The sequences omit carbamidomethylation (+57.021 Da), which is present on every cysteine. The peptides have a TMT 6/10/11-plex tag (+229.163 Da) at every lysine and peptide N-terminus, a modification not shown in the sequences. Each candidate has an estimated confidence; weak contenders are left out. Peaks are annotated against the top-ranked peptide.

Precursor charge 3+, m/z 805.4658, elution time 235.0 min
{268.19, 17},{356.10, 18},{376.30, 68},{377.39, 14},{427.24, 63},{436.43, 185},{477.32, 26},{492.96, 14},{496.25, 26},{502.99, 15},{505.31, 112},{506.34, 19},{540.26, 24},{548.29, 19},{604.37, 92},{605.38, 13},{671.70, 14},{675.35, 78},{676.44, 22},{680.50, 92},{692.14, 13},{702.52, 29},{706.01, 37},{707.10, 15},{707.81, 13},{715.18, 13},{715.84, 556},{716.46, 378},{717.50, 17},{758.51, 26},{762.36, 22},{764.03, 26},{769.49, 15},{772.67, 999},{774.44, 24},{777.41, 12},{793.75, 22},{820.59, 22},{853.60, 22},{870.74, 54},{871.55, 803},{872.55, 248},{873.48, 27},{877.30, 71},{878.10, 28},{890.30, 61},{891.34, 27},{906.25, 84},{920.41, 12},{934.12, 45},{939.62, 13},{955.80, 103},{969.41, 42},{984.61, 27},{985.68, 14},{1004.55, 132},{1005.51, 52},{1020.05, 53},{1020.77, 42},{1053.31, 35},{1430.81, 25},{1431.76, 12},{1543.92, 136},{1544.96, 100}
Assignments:
y1 +K	376.30
y2 +E	505.31
y3 +V	604.37
y4 +A	675.35
y5 +V	774.44
y6 +P	871.55
y6 2+	436.43
y7 +I	984.61
y11 2+	706.01
y12 2+ +L	762.36
b7	1004.55
b10 2+ +PEE	680.50
b11 +A	1430.81
b11 2+	715.84
b12 +I	1543.92
b12 2+	772.67
b14 2+ +PV	870.74
b15 2+ +A	906.25
b16 2+ +V	955.80
b17 2+ +E	1020.05
y6-H2O	853.60
y1 M+1	377.39
y2 M+1	506.34
y3 M+1	605.38
y4 M+1	676.44
y6 M+1	872.55
y7 M+1	985.68
b7 M+1	1005.51
b11 M+1	1431.76
b12 M+1	1544.96
Proposed peptide: SSFLLNLPEEAIPVAVEK - 99%
Chemical formula: C106[13C]8H186N22[15N]2O32 | Monoisotopic mass: 2413.3874 Da | Precursor mass error: -4.9 ppm | Explained intensity: 77% | Cleavages seen: 10 of 17 | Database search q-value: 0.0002 | Precursor neutral mass: 2413.376 Da | Residues the ladder does not order: S1-N6, P8-E10

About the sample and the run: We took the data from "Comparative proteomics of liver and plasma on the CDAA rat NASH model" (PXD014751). The origin of the sample is Rattus norvegicus. Recorded for this sample: strain: Han Wistar (RjHan:WI); time: 12 weeks on diet; diet: CDAA and CSAA animals mixed in one TMT plex. The sample was digested using trypsin. Spectra were acquired by CID fragmentation; the instrument was Orbitrap Fusion Lumos. MS2 resolution: low (0.5 m/z tolerance).